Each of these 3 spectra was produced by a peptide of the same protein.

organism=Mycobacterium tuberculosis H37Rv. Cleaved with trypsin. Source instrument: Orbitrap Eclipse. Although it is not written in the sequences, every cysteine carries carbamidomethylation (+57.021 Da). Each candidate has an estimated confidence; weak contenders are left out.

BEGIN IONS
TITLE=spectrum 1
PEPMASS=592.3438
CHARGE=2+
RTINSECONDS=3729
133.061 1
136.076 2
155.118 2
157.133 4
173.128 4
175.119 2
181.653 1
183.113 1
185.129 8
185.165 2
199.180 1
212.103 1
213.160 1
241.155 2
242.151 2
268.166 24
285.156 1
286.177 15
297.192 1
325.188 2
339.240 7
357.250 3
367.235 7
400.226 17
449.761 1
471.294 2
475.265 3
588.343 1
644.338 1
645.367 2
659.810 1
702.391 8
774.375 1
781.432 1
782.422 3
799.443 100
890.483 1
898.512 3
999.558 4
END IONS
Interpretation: LATVPGGLSAAAR
P(correct): 0.99
Marked peaks:
| m/z | ion |
|---|---|
| 175.119 | y1 |
| 475.265 | y5 |
| 588.343 | y6 |
| 645.367 | y7 |
| 702.391 | y8 |
| 799.443 | y9 |
| 400.226 | y9++ |
| 898.512 | y10 |
| 449.761 | y10++ |
| 999.558 | y11 |
| 185.129 | b2 |
| 286.177 | b3 |
| 781.432 | y9-H2O |
| 782.422 | y9-NH3 |
| 268.166 | b3-H2O |
| 367.235 | b4-H2O |
| 157.133 | a2 |
| 212.103 | int(PGG) |
| 325.188 | int(PGGL) |

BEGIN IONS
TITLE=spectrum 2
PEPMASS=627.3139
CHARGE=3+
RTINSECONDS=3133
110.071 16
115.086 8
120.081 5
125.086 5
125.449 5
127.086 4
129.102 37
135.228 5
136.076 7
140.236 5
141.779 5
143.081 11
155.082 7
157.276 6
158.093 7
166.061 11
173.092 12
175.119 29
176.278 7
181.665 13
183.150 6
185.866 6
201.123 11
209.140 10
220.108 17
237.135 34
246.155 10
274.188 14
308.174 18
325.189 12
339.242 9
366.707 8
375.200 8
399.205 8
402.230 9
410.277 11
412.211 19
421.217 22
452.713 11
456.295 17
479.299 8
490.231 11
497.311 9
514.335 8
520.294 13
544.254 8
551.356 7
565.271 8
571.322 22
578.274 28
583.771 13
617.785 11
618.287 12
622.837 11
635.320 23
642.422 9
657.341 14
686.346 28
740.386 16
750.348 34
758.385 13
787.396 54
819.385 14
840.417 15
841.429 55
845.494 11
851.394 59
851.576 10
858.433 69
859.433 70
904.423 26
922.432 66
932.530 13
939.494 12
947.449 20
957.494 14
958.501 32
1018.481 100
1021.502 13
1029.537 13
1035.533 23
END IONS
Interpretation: KPLASCTTVATDDM(+15.99)VVR
P(correct): 0.99
Marked peaks:
| m/z | ion |
|---|---|
| 175.119 | y1 |
| 274.188 | y2 |
| 520.294 | y4 |
| 635.320 | y5 |
| 750.348 | y6 |
| 851.394 | y7 |
| 922.432 | y8 |
| 1021.502 | y9 |
| 339.242 | b3 |
| 410.277 | b4 |
| 497.311 | b5 |
| 657.341 | b6 |
| 758.385 | b7 |
| 859.433 | b8 |
| 958.501 | b9 |
| 1029.537 | b10 |
| 158.093 | y1-NH3 |
| 456.295 | y4-CH4SO |
| 571.322 | y5-CH4SO |
| 618.287 | y5-NH3 |
| 686.346 | y6-CH4SO |
| 787.396 | y7-CH4SO |
| 858.433 | y8-CH4SO |
| 904.423 | y8-H2O |
| 452.713 | y8-H2O++ |
| 819.385 | y15-NH3++ |
| 479.299 | b5-H2O |
| 740.386 | b7-H2O |
| 841.429 | b8-H2O |
| 421.217 | b8-H2O++ |
| 155.082 | int(AT-H2O) |
| 173.092 | int(AT) |
| 201.123 | int(TV) |

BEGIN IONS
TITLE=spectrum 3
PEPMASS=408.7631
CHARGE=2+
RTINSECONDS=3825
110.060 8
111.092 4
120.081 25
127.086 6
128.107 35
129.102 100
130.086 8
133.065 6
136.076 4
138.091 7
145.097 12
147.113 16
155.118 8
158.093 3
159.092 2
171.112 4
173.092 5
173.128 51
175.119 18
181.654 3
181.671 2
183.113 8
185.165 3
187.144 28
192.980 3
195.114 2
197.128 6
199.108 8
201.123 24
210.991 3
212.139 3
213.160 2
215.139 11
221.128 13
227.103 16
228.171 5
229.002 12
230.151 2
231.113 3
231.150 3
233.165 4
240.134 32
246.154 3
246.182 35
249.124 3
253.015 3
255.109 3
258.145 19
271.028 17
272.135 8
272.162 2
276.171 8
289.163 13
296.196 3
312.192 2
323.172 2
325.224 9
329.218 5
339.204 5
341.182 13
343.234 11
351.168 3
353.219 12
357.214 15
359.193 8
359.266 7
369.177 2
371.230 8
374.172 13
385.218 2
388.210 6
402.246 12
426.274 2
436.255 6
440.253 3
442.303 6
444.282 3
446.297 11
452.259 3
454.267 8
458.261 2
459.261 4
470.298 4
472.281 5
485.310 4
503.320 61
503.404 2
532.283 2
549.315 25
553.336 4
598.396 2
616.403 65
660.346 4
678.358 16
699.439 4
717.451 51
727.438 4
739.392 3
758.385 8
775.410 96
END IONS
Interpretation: VTIGSIVK
P(correct): 0.99
Marked peaks:
| m/z | ion |
|---|---|
| 147.113 | y1 |
| 246.182 | y2 |
| 359.266 | y3 |
| 446.297 | y4 |
| 503.320 | y5 |
| 616.403 | y6 |
| 717.451 | y7 |
| 201.123 | b2 |
| 371.230 | b4 |
| 458.261 | b5 |
| 129.102 | y1-H2O |
| 130.086 | y1-NH3 |
| 228.171 | y2-H2O |
| 215.139 | y4-NH3++ |
| 485.310 | y5-H2O |
| 598.396 | y6-H2O |
| 699.439 | y7-H2O |
| 183.113 | b2-H2O |
| 296.196 | b3-H2O |
| 353.219 | b4-H2O |
| 440.253 | b5-H2O |
| 553.336 | b6-H2O |
| 173.128 | a2 |
| 343.234 | a4 |
| 240.134 | int(IGS-H2O) |
| 258.145 | int(IGS) |
| 272.162 | int(TIG) |
| 357.214 | int(GSIV) |
| 359.193 | int(TIGS) |
Looks chimeric with: ATFKPEFINR, charge 3, m/z 408.22; its peaks: b2 173.092, y1 175.119, y2 289.163, y3 402.246, y4 549.315, y5 678.358, y6 775.410

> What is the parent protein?
NADH-quinone oxidoreductase subunit G (nuoG, P9WIV9).

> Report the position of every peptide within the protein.
KPLASCTTVATDDMVVR (72-88), LATVPGGLSAAAR (479-491), VTIGSIVK (794-801).

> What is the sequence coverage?
Sequence coverage: 38/806 residues, 5%.